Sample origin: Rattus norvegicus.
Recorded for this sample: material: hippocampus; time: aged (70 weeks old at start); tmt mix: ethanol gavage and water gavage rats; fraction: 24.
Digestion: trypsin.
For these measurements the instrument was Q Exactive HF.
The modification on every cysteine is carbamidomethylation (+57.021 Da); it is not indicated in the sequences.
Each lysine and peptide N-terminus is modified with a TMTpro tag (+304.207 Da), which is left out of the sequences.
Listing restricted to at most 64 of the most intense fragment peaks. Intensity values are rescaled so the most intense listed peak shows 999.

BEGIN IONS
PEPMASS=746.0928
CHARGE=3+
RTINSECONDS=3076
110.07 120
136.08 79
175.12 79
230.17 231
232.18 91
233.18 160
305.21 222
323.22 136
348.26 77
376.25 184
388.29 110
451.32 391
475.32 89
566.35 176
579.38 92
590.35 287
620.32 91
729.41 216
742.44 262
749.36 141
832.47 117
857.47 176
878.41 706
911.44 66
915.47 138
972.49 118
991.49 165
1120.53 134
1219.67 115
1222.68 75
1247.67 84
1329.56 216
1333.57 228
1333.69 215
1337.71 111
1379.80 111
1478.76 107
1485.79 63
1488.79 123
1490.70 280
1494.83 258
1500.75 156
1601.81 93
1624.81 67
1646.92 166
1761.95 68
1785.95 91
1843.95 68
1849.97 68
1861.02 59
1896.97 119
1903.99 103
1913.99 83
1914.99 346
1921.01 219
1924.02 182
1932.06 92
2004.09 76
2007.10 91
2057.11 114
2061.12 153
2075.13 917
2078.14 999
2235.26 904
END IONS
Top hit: AVDLEKDDYQK
Confidence in the match: almost certain, 99%
Alternatives: none
Explained intensity: 24%
Backbone bonds with an ion: 9 of 10
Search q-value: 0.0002
Protein match: Hdc homolog, cell cycle regulator (Heca, F1M590)
Peak labels:
m/z 136.08: Imm-Y
m/z 305.21: cleaved tag
m/z 348.26: a1
m/z 376.25: b1
m/z 451.32: y1
m/z 475.32: b2
m/z 579.38: y2
m/z 590.35: b3
m/z 742.44: y3
m/z 832.47: b5
m/z 857.47: y4
m/z 972.49: y5
m/z 1379.80: b7
m/z 1494.83: b8
m/z 1646.92: y8
m/z 1761.95: y9
m/z 1785.95: b10
m/z 1861.02: y10